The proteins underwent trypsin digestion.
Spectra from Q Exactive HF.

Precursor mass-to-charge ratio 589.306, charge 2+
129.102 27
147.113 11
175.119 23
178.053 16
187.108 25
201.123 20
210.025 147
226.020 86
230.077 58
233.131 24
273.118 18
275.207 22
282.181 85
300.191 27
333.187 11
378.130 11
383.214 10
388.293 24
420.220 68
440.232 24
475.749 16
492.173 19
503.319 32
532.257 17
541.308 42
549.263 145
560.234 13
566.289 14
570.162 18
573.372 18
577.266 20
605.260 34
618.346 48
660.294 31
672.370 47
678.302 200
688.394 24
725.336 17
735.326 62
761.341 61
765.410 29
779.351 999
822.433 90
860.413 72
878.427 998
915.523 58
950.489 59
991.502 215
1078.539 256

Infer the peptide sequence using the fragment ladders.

Neutral precursor mass: 1176.597 Da, from m/z 589.306 at charge 2+.

y ions in order from the C-terminus, measured from water plus a proton (19.018):
y1 175.119: +156.101 = R
y3 333.187: +158.068 = maybe A + S, or G + T; order not shown
y4 420.220: +87.033 = S
y5 549.263: +129.043 = E
y6 678.302: +129.039 = E
y7 779.351: +101.049 = T
y8 878.427: +99.076 = V
y9 991.502: +113.075 = L/I
y10 1078.539: +87.037 = S
Last y ion to MH+: 99.07 = V

b ions read from the N-terminal end; the starting point is a proton (1.007):
b2 187.108: +186.101 = maybe S + V; order not shown
b3 300.191: +113.083 = L/I

The steps fix VSLVTEES<gap 158.068>R, where a mass stands for residues that they leave open. L is written for L/I.

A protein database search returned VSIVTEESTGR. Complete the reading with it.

TG accounts for the 158.068 gap (calc. 158.069).
The peptide's calculated mass is 1176.599 Da.

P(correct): 0.99
Annotation: 175.12: y(1), 187.11: b(2), 201.12: int(SI), 282.18: b(3)-H2O, 300.19: b(3), 333.19: y(3), 420.22: y(4), 549.26: y(5), 660.29: y(6)-H2O, 678.30: y(6), 761.34: y(7)-H2O, 779.35: y(7), 860.41: y(8)-H2O, 878.43: y(8), 991.50: y(9), 1078.54: y(10)